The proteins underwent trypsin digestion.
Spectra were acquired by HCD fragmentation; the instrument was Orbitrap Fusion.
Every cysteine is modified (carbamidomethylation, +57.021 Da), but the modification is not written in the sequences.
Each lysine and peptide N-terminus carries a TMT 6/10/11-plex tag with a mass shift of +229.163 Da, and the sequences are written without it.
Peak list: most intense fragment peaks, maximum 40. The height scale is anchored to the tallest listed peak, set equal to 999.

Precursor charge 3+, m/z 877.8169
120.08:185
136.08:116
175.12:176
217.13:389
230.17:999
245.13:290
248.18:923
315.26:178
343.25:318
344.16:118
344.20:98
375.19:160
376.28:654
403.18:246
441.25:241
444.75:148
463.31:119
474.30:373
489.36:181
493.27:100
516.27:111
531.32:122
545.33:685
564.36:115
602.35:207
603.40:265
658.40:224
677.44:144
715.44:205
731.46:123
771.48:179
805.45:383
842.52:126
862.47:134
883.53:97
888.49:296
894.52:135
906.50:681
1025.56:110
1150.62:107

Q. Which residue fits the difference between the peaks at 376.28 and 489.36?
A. The peaks are 113.08 apart, matching leucine or isoleucine (L/I) with residue mass 113.08.

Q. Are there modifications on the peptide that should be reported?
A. No modifications to list.

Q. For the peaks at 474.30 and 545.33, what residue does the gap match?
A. The gap amounts to 71.03; the matching residue is alanine (A) at residue mass 71.04.

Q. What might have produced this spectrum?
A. LMAPYTPFLTELMYQNLK
Confidence: confident
Not ruled out: none in contention

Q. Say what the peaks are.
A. 230.17 [intact tag] | 545.33 [b_3] | 906.50 [b_6] | 376.28 [y_1] | 217.13 [int. PF-CO] | 805.45 [b_5] | 474.30 [b_2] | 343.25 [b_1] | 888.49 [b_6-H2O] | 245.13 [int. PF] | 603.40 [y_3] | 120.08 [imm(F)] | 489.36 [y_2] | 315.26 [a_1] | 894.52 [y_5] | 731.46 [y_4] | 136.08 [imm(Y)] | 1025.56 [y_6] | 1150.62 [b_8]

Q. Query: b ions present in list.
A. b1, b2, b3, b5, b6 and b8.